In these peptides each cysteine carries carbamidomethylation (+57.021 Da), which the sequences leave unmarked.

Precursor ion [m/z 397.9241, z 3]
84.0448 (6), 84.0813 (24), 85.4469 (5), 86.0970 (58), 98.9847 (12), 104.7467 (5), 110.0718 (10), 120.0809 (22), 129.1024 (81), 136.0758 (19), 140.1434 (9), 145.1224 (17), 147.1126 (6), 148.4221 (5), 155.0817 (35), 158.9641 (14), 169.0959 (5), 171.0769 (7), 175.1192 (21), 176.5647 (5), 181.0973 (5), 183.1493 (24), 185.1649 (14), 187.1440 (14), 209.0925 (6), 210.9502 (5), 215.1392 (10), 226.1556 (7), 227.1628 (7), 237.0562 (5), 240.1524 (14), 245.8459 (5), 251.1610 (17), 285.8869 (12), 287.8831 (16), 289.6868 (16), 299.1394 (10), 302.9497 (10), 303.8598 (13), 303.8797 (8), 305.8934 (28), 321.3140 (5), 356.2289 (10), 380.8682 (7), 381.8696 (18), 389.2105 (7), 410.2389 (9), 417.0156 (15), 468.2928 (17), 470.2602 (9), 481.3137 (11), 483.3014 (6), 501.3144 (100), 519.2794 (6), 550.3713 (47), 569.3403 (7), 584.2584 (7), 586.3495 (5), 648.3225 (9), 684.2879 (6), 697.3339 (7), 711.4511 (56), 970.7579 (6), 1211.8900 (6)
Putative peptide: VKGPVPLPTKR
P(correct): 0.90
Mass error: +0.5 ppm | Share of listed intensity explained: 32% | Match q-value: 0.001 | Protein's organism: Candidatus Nitrosocaldus | Measured neutral mass: 1190.750 Da
Matched peaks:
y4 501.3144
immonium L/I 86.0970
y6 711.4511
immonium K-NH3 84.0813
y1 175.1192
y4(2+) 251.1610
b6(2+) 289.6868
b5 481.3137
y6(2+) 356.2289
y4-H2O 483.3014

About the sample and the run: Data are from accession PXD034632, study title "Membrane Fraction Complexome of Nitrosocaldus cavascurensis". Source species: Candidatus Nitrosocaldus cavascurensis. Conditions of this sample: material: cell membrane fraction; medium: freshwater medium with 1 mM ammonium chloride and 1 mM pyruvate; setting: bioreactor batch culture at 68 °C, pH 7.0; extract: n-dodecyl-beta-D-maltoside solubilized membrane proteins, blue-native PAGE gel bands. Digestion: trypsin. The instrument used was Q Exactive HF. Processing: isotope clusters collapsed and converted to charge 1; other peaks left as measured.